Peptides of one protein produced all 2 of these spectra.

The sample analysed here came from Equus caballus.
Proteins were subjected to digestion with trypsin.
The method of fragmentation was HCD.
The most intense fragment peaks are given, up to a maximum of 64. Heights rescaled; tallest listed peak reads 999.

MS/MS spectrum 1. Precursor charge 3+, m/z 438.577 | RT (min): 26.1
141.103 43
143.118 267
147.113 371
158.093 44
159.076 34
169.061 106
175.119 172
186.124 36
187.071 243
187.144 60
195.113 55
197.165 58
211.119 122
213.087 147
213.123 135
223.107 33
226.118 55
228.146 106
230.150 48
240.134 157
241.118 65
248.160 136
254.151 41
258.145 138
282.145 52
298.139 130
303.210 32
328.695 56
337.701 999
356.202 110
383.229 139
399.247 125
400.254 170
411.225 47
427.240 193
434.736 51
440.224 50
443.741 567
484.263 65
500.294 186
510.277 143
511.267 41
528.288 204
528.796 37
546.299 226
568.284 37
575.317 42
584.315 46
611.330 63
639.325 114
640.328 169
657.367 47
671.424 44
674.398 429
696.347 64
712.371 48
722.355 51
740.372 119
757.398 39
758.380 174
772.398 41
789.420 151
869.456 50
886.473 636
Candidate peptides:
1. KEGIPDARQATK [secure, 99%]
Identified fragments:
| m/z | ion |
|---|---|
| 337.701 | y6++ |
| 886.473 | y8 |
| 443.741 | y8++ |
| 674.398 | y6 |
| 147.113 | y1 |
| 187.071 | EG internal |
| 427.240 | ARQA internal |
| 640.328 | b6 |
| 240.134 | b2-H2O |
| 789.420 | y7 |
| 213.087 | PD internal |
| 258.145 | b2 |
| 248.160 | y2 |
| 298.139 | b3-NH3 |
| 639.325 | PDARQA internal |
| 356.202 | ARQ internal |
| 228.146 | AR internal |
| 169.061 | EG-H2O internal |
| 241.118 | b2-NH3 |
| 328.695 | y6-H2O++ |
| 434.736 | y8-H2O++ |
| 440.224 | PDAR internal |
| 869.456 | y8-NH3 |
| 230.150 | a2 |
| 411.225 | b4-NH3 |
| 657.367 | y6-NH3 |
| 584.315 | b11++ |
| 254.151 | b5-H2O++ |
| 772.398 | y7-NH3 |
| 528.796 | y10++ |
| 568.284 | PDARQ internal |
| 159.076 | EG-CO internal |

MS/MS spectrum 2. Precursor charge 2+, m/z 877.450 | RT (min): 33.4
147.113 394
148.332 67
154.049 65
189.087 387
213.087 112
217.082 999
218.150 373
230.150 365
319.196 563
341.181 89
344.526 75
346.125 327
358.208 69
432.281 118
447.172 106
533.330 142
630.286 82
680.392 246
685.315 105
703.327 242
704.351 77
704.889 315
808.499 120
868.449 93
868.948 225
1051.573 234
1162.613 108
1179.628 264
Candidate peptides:
1. SEETKQNEKFTLTAK [secure, 99%]
Identified fragments:
| m/z | ion |
|---|---|
| 217.082 | b2 |
| 319.196 | y3 |
| 147.113 | y1 |
| 189.087 | a2 |
| 218.150 | y2 |
| 230.150 | TK internal |
| 346.125 | b3 |
| 704.889 | y12++ |
| 1179.628 | y10 |
| 680.392 | y6 |
| 703.327 | b6 |
| 1051.573 | y9 |
| 868.948 | prec-NH3++ |
| 533.330 | y5 |
| 808.499 | y7 |
| 432.281 | y4 |
| 1162.613 | y10-NH3 |
| 447.172 | b4 |
| 685.315 | b6-H2O |
| 868.449 | prec-H2O++ |
| 358.208 | TKQ internal |

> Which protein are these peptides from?
Complement C3 (C3, A0A9L0RG95).